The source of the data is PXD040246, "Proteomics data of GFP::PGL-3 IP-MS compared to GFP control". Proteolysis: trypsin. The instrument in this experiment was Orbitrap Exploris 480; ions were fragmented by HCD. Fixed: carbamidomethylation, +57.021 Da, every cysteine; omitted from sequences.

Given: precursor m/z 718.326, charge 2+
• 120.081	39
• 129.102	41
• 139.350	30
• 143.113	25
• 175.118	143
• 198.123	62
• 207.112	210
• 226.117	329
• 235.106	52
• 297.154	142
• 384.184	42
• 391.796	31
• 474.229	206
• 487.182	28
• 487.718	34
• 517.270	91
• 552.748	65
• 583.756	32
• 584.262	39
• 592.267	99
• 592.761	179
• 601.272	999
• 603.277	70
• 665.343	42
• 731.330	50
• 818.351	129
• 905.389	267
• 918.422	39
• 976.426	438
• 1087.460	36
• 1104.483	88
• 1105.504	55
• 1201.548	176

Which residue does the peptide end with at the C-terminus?
Arginine (R)

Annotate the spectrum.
{"y1+": 175.118, "y4+": 474.229, "y5+": 603.277, "y6+": 731.330, "y7+": 818.351, "y8+": 905.389, "y9+": 976.426, "y10+": 1104.483, "y10++": 552.748, "y11+": 1201.548, "y11++": 601.272, "b2+": 235.106, "y10-NH3+": 1087.460, "y11-H2O++": 592.267, "y11-NH3++": 592.761, "a2+": 207.112, "int. PQ-CO": 198.123, "int. PQ": 226.117, "int. PQA": 297.154, "int. PQAS": 384.184, "F immonium": 120.081}

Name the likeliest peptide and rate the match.
SFPQASSQEPSDR [0.99]

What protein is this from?
Proteasome component Ecm29 N-terminal domain-containing protein (ecps-1, Q18983), residues 660 to 672.

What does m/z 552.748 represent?
The peak at m/z 552.748 comes from y10++, that is, the last 10 residues (QASSQEPSDR), charge 2+.